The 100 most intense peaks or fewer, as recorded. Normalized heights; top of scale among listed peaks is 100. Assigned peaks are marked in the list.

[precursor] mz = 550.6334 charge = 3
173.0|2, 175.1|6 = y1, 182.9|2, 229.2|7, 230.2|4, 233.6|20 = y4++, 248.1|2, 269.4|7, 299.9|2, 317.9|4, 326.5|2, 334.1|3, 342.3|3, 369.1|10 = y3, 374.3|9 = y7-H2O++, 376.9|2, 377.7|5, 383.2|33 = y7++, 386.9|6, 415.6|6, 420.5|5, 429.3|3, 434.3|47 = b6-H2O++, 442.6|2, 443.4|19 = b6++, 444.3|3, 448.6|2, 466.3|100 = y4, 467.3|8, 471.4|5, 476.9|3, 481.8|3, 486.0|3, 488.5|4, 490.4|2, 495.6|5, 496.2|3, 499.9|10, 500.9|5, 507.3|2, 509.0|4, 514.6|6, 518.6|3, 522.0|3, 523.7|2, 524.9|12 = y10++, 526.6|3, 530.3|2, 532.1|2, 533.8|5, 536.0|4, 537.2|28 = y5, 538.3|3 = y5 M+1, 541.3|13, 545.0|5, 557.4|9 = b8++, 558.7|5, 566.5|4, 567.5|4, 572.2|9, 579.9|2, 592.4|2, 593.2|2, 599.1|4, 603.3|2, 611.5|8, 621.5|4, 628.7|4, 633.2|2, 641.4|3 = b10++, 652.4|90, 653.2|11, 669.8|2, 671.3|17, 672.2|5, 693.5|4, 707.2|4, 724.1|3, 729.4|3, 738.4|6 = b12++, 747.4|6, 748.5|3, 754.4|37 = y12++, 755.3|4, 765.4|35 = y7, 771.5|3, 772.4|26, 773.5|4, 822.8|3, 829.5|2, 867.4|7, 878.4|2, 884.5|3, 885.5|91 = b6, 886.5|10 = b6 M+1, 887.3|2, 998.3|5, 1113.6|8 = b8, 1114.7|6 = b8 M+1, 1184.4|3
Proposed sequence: (+42.01)-TK(+229.16)TDPAPMAPPPR
Certainty: near certain
Mods: acetylation on the N-terminus and a TMT 6/10/11-plex tag on K2; Calculated mass: 1648.8810 Da; Mass error: -1.6 ppm; Share of listed intensity explained: 53%; Neutral mass: 1648.878 Da

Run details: The study's record names Homo sapiens and Mus musculus. Sample conditions: material: sorted blood reticulocytes; method: TMT multiplexed, SPS-MS3 with FAIMS; fraction: BPRP fraction 10. The peptides come from proteins digested with trypsin. The fragmentation method was CID. The fragment scans are low resolution (about ±0.5 m/z).